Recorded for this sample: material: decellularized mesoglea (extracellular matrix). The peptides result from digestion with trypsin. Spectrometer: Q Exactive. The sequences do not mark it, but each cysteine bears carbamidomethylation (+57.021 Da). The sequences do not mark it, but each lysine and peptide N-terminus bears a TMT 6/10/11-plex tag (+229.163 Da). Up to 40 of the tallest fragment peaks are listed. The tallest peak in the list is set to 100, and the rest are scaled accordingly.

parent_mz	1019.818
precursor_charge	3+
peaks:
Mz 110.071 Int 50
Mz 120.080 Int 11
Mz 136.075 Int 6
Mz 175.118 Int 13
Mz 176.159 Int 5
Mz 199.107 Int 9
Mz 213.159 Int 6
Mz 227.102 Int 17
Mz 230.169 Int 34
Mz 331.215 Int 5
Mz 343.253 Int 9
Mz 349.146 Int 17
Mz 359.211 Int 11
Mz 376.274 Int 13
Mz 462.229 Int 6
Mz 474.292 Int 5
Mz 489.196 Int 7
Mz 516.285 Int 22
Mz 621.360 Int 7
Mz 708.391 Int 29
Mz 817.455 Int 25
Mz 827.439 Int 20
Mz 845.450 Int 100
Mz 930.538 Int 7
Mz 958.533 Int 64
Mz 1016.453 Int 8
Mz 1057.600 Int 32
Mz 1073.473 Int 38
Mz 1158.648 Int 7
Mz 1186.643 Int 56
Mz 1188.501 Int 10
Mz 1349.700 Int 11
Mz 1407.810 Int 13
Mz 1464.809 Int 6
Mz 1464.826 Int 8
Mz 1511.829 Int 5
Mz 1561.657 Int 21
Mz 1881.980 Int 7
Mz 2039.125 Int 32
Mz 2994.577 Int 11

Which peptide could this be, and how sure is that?
IMFSHLVEYFPEFDGPQCDAQAAR
Chance of being right: 99%

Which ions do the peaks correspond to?
- immonium H, 110.071
- immonium F, 120.080
- immonium Y, 136.075
- y1+, 175.118
- int(PE-CO), 199.107
- int(LV), 213.159
- int(PE), 227.102
- tag ion, 230.169
- b1+, 343.253
- b2+, 474.292
- int(PEFD), 489.196
- y5+, 516.285
- b3+, 621.360
- b4+, 708.391
- a5+, 817.455
- b5-H2O+, 827.439
- b5+, 845.450
- a6+, 930.538
- b6+, 958.533
- y9+, 1016.453
- b7+, 1057.600
- y10+, 1073.473
- a8+, 1158.648
- b8+, 1186.643
- y11+, 1188.501
- b9+, 1349.700
- y14+, 1561.657

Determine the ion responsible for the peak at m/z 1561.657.
The identity of the m/z 1561.657 peak is y14+: the last 14 residues (PEFDGPQCDAQAAR), charge 1+.